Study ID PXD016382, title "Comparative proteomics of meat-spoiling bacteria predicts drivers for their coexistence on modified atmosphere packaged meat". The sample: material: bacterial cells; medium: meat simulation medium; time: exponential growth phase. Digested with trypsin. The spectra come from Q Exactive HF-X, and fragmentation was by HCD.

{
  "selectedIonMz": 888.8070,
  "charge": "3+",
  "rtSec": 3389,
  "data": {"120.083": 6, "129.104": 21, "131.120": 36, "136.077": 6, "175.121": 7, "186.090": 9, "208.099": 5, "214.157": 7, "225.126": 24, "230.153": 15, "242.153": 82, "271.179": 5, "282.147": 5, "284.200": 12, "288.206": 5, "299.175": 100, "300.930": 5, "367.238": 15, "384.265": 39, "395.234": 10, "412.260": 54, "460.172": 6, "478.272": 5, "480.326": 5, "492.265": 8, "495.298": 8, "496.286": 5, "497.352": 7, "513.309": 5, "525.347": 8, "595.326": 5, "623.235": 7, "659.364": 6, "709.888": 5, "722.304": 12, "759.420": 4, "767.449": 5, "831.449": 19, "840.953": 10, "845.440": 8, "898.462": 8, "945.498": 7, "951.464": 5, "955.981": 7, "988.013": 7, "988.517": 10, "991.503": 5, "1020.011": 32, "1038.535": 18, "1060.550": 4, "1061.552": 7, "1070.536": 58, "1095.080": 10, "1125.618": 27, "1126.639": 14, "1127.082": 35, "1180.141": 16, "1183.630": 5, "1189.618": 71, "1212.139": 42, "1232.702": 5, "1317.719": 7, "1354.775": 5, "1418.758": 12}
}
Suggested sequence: IQGLITGADDYVTKPFNPLEVM[+15.9949]AR (near certain, 99%)
Mods: oxidation on M22; Formula: C119H190N30O37S; Explained intensity: 81%; Backbone bonds with an ion: 17 of 23; Measured neutral mass: 2663.399 Da
Fragment annotation:
mz,ion
120.083,immonium F
136.077,immonium Y
175.121,y1
186.090,internal QG
214.157,a2
225.126,b2-NH3
230.153,internal TK
242.153,b2
271.179,a3
282.147,b3-NH3
284.200,internal GLI
299.175,b3
384.265,a4
395.234,b4-NH3
412.260,b4
492.265,y4
497.352,a5
525.347,b5
659.364,y11++
709.888,y12++
759.420,y13++
767.449,y7-CH4SO
831.449,y7
840.953,y14++
898.462,y15++
945.498,y8
955.981,y16++
988.013,y18-CH4SO++
988.517,y18-CH4SO++ isotope
991.503,y17++
1020.011,y18++
1038.535,y19-CH4SO++
1070.536,y19++
1095.080,y20-CH4SO++
1125.618,y10-CH4SO
1127.082,y20++
1180.141,y22-CH4SO++
1183.630,y21++
1189.618,y10
1212.139,y22++
1317.719,y11
1418.758,y12